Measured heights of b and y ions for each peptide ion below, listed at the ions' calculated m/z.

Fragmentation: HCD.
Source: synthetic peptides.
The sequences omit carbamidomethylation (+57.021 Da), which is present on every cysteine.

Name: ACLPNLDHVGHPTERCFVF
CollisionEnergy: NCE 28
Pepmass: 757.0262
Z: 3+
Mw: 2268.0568
mzs: [166.086, 232.075, 345.159, 528.253, 625.293, 728.355, 743.356, 800.870, 857.397, 914.433, 958.445, 962.960, 1019.502, 1020.493, 1055.498, 1192.557, 1249.578, 1348.647, 1485.706]
intensities: [5.00, 45.00, 8.00, 4.00, 1.00, 2.00, 7.00, 4.00, 5.00, 8.00, 1.00, 100.00, 20.00, 5.00, 13.00, 2.00, 6.00, 2.00, 1.00]
assignment: ["y1", "b2", "b3", "y8++", "y10++", "y5", "y12++", "y13++", "y6", "y15++", "y7", "y16++", "y17++", "b9", "y8", "y9", "y10", "y11", "y12"]

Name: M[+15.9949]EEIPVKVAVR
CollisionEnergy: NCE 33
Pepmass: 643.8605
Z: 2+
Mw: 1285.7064
mzs: [175.119, 277.085, 345.224, 384.758, 406.128, 441.300, 444.293, 505.821, 519.212, 570.343, 572.388, 671.456, 768.509, 881.593, 1010.636, 1139.678]
intensities: [7.00, 31.01, 5.00, 12.00, 49.00, 5.00, 5.00, 2.00, 7.00, 1.00, 6.00, 3.00, 100.00, 11.00, 9.00, 2.00]
assignment: ["y1", "b2", "y3", "y7++", "b3", "y8++", "y4", "y9++", "b4", "y10++", "y5", "y6", "y7", "y8", "y9", "y10"]

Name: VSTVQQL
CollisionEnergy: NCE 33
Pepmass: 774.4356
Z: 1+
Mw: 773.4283
mzs: [132.102, 187.108, 260.160, 288.155, 387.224, 388.219, 487.287, 515.282, 643.341]
intensities: [31.57, 31.57, 68.41, 100.00, 52.64, 63.13, 21.06, 42.11, 31.57]
assignment: ["y1", "b2", "y2", "b3", "b4", "y3", "y4", "b5", "b6"]

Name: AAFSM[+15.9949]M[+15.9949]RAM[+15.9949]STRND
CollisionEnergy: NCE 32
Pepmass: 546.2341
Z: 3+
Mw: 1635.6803
mzs: [143.081, 290.150, 377.182, 483.725, 505.237, 557.242, 592.269, 630.760, 674.276, 739.304, 747.810, 752.329, 783.329, 810.341]
intensities: [28.20, 5.13, 1.28, 7.69, 2.56, 17.94, 7.69, 26.93, 100.00, 6.41, 47.44, 3.85, 6.41, 2.56]
assignment: ["b2", "b3", "b4", "y8++", "y4", "y9++", "y5", "y10++", "y11++", "y6", "y12++", "b13++", "y13++", "y7"]

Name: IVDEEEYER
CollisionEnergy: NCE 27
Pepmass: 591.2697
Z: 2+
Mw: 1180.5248
mzs: [175.119, 213.160, 304.162, 328.187, 457.229, 467.225, 534.728, 596.267, 725.310, 854.353, 969.380, 1068.448]
intensities: [3.00, 26.00, 2.00, 6.00, 1.00, 4.00, 2.00, 7.00, 10.00, 11.00, 100.00, 16.00]
assignment: ["y1", "b2", "y2", "b3", "b4", "y3", "y8++", "y4", "y5", "y6", "y7", "y8"]

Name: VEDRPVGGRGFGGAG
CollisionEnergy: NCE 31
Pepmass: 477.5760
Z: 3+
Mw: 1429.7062
mzs: [147.076, 229.118, 299.153, 466.241, 483.759, 500.246, 544.291, 585.804, 597.299, 601.805, 614.315, 621.310, 642.826, 666.326, 678.344, 735.353, 931.474]
intensities: [9.00, 7.00, 1.00, 2.00, 1.00, 3.00, 16.00, 2.00, 1.00, 58.98, 10.00, 1.00, 100.00, 99.02, 25.00, 5.00, 4.00]
assignment: ["y2", "b2", "b5++", "y11++", "b9++", "b4", "y12++", "b11++", "b5", "y13++", "b12++", "y7", "b13++", "y14++", "b14++", "y9", "y11"]

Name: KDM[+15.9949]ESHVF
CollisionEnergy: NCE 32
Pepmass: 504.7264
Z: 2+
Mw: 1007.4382
mzs: [166.086, 244.129, 265.155, 372.653, 402.214, 422.187, 489.246, 520.207, 607.239, 618.288, 744.298, 765.324, 843.367, 880.351]
intensities: [14.00, 4.00, 18.01, 100.00, 5.00, 17.00, 3.00, 4.00, 16.00, 2.00, 75.00, 4.00, 2.00, 9.00]
assignment: ["y1", "b2", "y2", "b6++", "y3", "b7++", "y4", "b4", "b5", "y5", "b6", "y6", "b7", "y7"]